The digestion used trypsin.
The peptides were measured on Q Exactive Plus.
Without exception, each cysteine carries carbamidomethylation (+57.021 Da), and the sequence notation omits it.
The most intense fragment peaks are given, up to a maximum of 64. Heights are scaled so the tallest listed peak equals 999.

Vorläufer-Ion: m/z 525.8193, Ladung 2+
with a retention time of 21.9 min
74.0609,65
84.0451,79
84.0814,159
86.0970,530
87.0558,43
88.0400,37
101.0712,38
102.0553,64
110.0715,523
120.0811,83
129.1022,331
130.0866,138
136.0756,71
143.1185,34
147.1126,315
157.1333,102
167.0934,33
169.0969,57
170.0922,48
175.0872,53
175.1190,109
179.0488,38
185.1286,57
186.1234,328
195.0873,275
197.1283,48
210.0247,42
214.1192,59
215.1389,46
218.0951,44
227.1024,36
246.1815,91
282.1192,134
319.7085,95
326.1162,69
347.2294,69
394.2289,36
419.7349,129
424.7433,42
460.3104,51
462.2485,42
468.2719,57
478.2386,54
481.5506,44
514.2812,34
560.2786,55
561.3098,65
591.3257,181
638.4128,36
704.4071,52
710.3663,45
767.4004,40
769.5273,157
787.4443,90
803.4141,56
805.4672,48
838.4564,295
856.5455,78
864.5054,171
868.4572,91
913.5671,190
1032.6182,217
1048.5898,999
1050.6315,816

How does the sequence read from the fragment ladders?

The precursor has m/z 525.8193 and charge 2+, which gives a neutral mass of 1049.624 Da.

y ions in order from the C-terminus, measured from water plus a proton (19.018):
y1 147.1126: +128.0948 = K
y2 246.1815: +99.0689 = V
y3 347.2294: +101.0479 = T
y4 460.3104: +113.0810 = L/I
y(n) 769.5273: +309.2169 = an unread stretch
y(n) 856.5455: +87.0182 = S
y(n) 913.5671: +57.0216 = G
Delta mass, final y ion to intact peptide (MH+): 137.06 = H

b series, read from the N-terminus, beginning at a proton (1.007):
b2 195.0873: +194.0800 = a gap (could be G + H, in either order)
b3 282.1192: +87.0319 = S
b5 478.2386: +196.1194 = a gap (could be P + V, in either order)
b6 591.3257: +113.0871 = L/I
b7 704.4071: +113.0814 = L/I
b8 805.4672: +101.0601 = T
Last b ion to whole peptide (MH+, less water): 227.15 = a gap (could be A + R, or K + V, in either order)

Together the steps give HGS<196.1194>LLTVK, with each open stretch written as its mass. I and L are not distinguished.

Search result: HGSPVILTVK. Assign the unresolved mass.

196.1194 Da is PV, whose residues add up to 196.121.
The whole peptide comes to 1049.623 Da, against 1049.624 measured.

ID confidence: 0.99
Peak identities:
mz,ion
74.0609,Imm-T
84.0814,Imm-K-17
86.0970,Imm-L/I
110.0715,Imm-H
129.1022,y1-18
130.0866,y1-17
147.1126,y1
167.0934,a2
195.0873,b2
246.1815,y2
282.1192,b3
347.2294,y3
394.2289,b8-18(2+)
460.3104,y4
478.2386,b5
591.3257,b6
704.4071,b7
769.5273,y7
787.4443,b8-18
805.4672,b8
856.5455,y8
913.5671,y9
1050.6315,p